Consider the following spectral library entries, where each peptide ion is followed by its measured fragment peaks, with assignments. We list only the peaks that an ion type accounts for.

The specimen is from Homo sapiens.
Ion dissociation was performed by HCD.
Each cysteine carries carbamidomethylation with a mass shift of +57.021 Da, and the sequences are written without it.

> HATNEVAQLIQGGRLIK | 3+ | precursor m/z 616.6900
771.485(100)[y(7)] 851.397(65)[b(8)] 643.427(61)[y(6)]
129.103(57)[y(1)-H2O] 884.571(54)[y(8)] 652.305(52)[b(6)]
553.237(41)[b(5)] 362.176(37)[b(7) 2+] 964.487(35)[b(9)]
209.104(35)[b(2)] 723.340(29)[b(7)] 820.479(23)[y(15) 2+]
200.103(22)[int AQ] 997.656(22)[y(9)] 754.462(22)[y(7)-NH3]
326.657(19)[b(6) 2+] 611.016(14)[parent-NH3 3+] 181.109(14)[a(2)]
856.000(14)[y(16) 2+] 426.204(13)[b(8) 2+] 482.745(11)[b(9) 2+]
147.113(11)[y(1)] 794.925(11)[b(15) 2+] 610.685(11)[parent-H2O 3+]
199.181(11)[int LI-CO] 229.119(10)[int EV] 277.121(10)[b(5) 2+]
442.790(10)[y(8) 2+] 130.087(9)[y(1)-NH3] 242.150(9)[int QL]
201.124(9)[int EV-CO] 1196.755(9)[y(11)] 1125.719(7)[y(10)]
738.384(7)[b(14) 2+] 377.734(7)[y(7)-NH3 2+] 936.494(7)[a(9)]
386.248(7)[y(7) 2+] 947.460(7)[b(9)-NH3] 227.176(7)[int LI]
1077.571(6)[b(10)] 424.197(6)[b(4)] 499.330(6)[y(9) 2+]
634.298(5)[b(6)-H2O] 598.879(5)[y(11) 2+] 187.145(5)[y(3) 2+]
833.397(5)[b(8)-H2O] 345.143(5)[int TNE] 171.113(4)[int VA]
946.476(4)[b(9)-H2O] 313.188(4)[int AQL] 586.406(4)[y(5)]
Confidence in the match: firm, 99%

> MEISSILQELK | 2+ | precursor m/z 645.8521
261.090(100)[b(2)] 233.095(71)[a(2)] 917.529(55)[y(8)]
630.381(45)[y(5)] 1030.611(32)[y(9)] 830.496(21)[y(7)]
517.298(17)[y(4)] 129.102(15)[y(1)-H2O] 500.272(14)[y(4)-NH3]
242.149(14)[int LQ] 371.229(14)[y(3)-H2O] 147.113(13)[y(1)]
260.197(13)[y(2)] 130.086(12)[y(1)-NH3] 371.191(12)[int LQE]
389.239(10)[y(3)] 201.123(9)[int IS] 499.286(9)[y(4)-H2O]
173.128(8)[int IS-CO] 743.466(8)[y(6)] 484.276(8)[int ILQE]
374.174(5)[b(3)] 258.108(5)[int QE] 240.097(5)[int QE-H2O]
243.079(4)[b(2)-H2O] 356.161(3)[b(3)-H2O] 900.511(3)[y(8)-NH3]
353.182(2)[int LQE-H2O] 242.187(2)[y(2)-H2O]
Confidence in the match: firm, 99%

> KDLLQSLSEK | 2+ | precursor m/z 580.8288
129.102(100)[y(1)-H2O] 1032.555(68)[y(9)] 917.529(42)[y(8)]
563.305(36)[y(5)] 572.317(35)[parent-NH3 2+] 804.444(34)[y(7)]
691.360(33)[y(6)] 147.113(33)[y(1)] 363.187(28)[y(3)]
244.129(23)[b(2)] 226.118(21)[b(2)-H2O] 130.086(19)[y(1)-NH3]
1014.547(17)[b(9)] 227.102(16)[b(2)-NH3] 357.213(16)[b(3)]
201.124(14)[int SL] 674.342(13)[y(6)-NH3] 571.824(11)[parent-H2O 2+]
173.128(10)[int SL-CO] 258.145(9)[y(2)-H2O] 340.187(8)[b(3)-NH3]
339.205(7)[b(3)-H2O] 598.351(5)[b(5)] 798.470(4)[b(7)]
242.150(4)[int LQ] 673.353(4)[y(6)-H2O] 276.155(4)[y(2)]
476.269(3)[y(4)] 229.118(3)[int DL] 885.509(3)[b(8)]
342.200(3)[int DLL] 329.180(2)[int LQS] 183.112(2)[int SL-H2O]
546.276(2)[y(5)-NH3]
Confidence in the match: firm, 99%

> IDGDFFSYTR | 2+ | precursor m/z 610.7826
992.447(100)[y(8)] 1107.473(99)[y(9)] 820.395(91)[y(6)]
673.329(79)[y(5)] 526.261(61)[y(4)] 201.123(60)[a(2)]
229.118(59)[b(2)] 120.081(50)[immonium F] 175.118(30)[y(1)]
288.082(23)[int DGD] 286.139(14)[b(3)] 439.229(14)[y(3)]
422.203(13)[y(3)-NH3] 1089.452(13)[y(9)-H2O] 276.165(12)[y(2)]
435.150(11)[int DGDF] 136.075(10)[immonium Y] 259.139(10)[y(2)-NH3]
158.092(6)[y(1)-NH3] 401.167(5)[b(4)] 320.123(5)[int GDF]
383.154(4)[b(4)-H2O] 802.389(3)[y(6)-H2O]
Confidence in the match: firm, 99%

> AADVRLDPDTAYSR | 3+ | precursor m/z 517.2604
704.347(100)[y(12) 2+] 597.300(63)[y(5)] 115.087(59)[a(2)]
646.834(55)[y(11) 2+] 741.390(47)[b(7)] 425.214(46)[y(3)]
143.082(44)[b(2)] 809.380(39)[y(7)] 496.252(32)[y(4)]
739.866(25)[y(13) 2+] 695.343(25)[y(12)-H2O 2+] 484.288(20)[int DVRL]
405.193(17)[y(7) 2+] 175.119(17)[y(1)] 213.087(16)[int DP]
712.327(14)[y(6)] 953.470(13)[b(9)] 791.369(13)[y(7)-H2O]
396.188(12)[y(7)-H2O 2+] 637.829(12)[y(11)-H2O 2+] 136.076(11)[immonium Y]
730.862(11)[y(13)-H2O 2+] 262.151(10)[y(2)] 258.108(8)[b(3)]
240.098(6)[b(3)-H2O] 314.134(5)[int PDT] 296.125(5)[int PDT-H2O]
694.316(5)[y(6)-H2O] 185.092(4)[int DP-CO] 145.097(4)[int TA-CO]
513.279(4)[b(5)] 245.125(4)[y(2)-NH3] 173.092(3)[int TA]
385.220(3)[int RLD] 408.188(3)[y(3)-NH3] 1054.515(2)[b(10)]
579.290(2)[y(5)-H2O] 299.153(2)[y(5) 2+] 158.093(2)[y(1)-NH3]
1036.505(2)[b(10)-H2O] 723.377(2)[b(7)-H2O] 626.363(2)[b(6)]
1125.550(2)[b(11)] 371.203(1)[int DVR] 229.118(1)[int LD]
527.762(1)[b(10) 2+] 419.725(1)[b(8) 2+]
Confidence in the match: firm, 99%

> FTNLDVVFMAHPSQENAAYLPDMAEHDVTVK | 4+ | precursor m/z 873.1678
1241.583(100)[y(11)] 621.295(57)[y(11) 2+] 120.081(42)[immonium F]
136.076(27)[immonium Y] 221.128(24)[a(2)] 363.166(20)[b(3)]
345.156(14)[b(3)-H2O] 249.123(13)[b(2)] 677.837(12)[y(12) 2+]
200.139(12)[int NL-CO] 228.134(12)[int NL] 1354.667(11)[y(12)]
827.419(10)[y(7)] 231.113(10)[b(2)-H2O] 343.162(10)[int NLD]
898.460(9)[y(8)] 1517.723(9)[y(13)] 1029.494(9)[y(9)]
698.393(9)[y(6)] 216.098(8)[int TN] 591.275(8)[b(5)]
1144.522(8)[y(10)] 1108.023(8)[y(20) 2+] 213.087(7)[int PD]
476.251(6)[b(4)] 448.254(6)[a(4)] 515.255(6)[y(9) 2+]
446.298(6)[y(4)] 147.113(6)[y(1)] 442.232(5)[int NLDV]
347.228(5)[y(3)] 561.326(5)[y(5)] 690.348(4)[b(6)]
314.172(4)[int DVV] 1223.563(4)[y(11)-H2O] 329.181(4)[int TNL]
444.210(4)[int TNLD] 110.071(4)[immonium H] 130.086(4)[y(1)-NH3]
573.268(4)[b(5)-H2O] 673.321(4)[b(6)-NH3] 215.103(4)[int DV]
574.256(3)[b(5)-NH3] 344.126(3)[int PDM] 627.277(3)[int PSQENA]
934.108(3)[y(25) 3+] 772.386(3)[b(7)-NH3] 612.285(3)[y(11)-H2O 2+]
1588.762(3)[y(14)] 759.366(3)[y(13) 2+] 129.102(3)[y(1)-H2O]
1005.475(3)[y(27) 3+] 187.108(3)[int DV-CO]
Confidence in the match: firm, 99%